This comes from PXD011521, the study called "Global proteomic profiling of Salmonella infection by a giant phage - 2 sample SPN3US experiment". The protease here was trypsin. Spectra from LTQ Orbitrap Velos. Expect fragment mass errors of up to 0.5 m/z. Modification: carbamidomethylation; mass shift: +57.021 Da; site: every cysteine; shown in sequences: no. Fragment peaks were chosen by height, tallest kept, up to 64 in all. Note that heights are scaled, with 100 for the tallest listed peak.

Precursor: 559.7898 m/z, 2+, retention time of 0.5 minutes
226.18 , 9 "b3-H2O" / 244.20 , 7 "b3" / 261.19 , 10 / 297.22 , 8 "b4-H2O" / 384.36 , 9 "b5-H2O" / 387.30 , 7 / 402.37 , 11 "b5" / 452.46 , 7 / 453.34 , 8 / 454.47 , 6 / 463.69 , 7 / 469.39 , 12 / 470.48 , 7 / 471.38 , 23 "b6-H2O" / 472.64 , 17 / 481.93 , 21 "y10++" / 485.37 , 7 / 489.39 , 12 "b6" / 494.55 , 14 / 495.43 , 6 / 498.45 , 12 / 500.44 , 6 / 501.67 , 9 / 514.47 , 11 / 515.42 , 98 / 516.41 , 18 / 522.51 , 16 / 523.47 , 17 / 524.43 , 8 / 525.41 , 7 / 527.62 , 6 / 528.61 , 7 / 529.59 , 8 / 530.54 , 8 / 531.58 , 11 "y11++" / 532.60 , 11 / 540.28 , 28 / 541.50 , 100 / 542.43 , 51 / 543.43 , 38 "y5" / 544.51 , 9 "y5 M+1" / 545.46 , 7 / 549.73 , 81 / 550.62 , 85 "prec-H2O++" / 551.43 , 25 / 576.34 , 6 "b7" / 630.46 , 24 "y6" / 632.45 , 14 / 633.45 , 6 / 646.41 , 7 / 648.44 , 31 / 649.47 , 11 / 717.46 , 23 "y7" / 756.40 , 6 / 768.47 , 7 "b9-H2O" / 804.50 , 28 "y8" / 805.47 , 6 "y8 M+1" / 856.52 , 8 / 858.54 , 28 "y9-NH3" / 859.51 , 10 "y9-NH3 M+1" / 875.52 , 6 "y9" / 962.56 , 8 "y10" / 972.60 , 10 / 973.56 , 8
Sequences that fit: {"GVSASSSPLSAR": "99%"}
Calculated mass: 1117.5728 Da | Precursor mass error: -6.9 ppm | Matched intensity: 34% | Bond coverage: 7 of 11 | Measured neutral mass: 1117.565 Da | Stretches of unproven order: P8-R12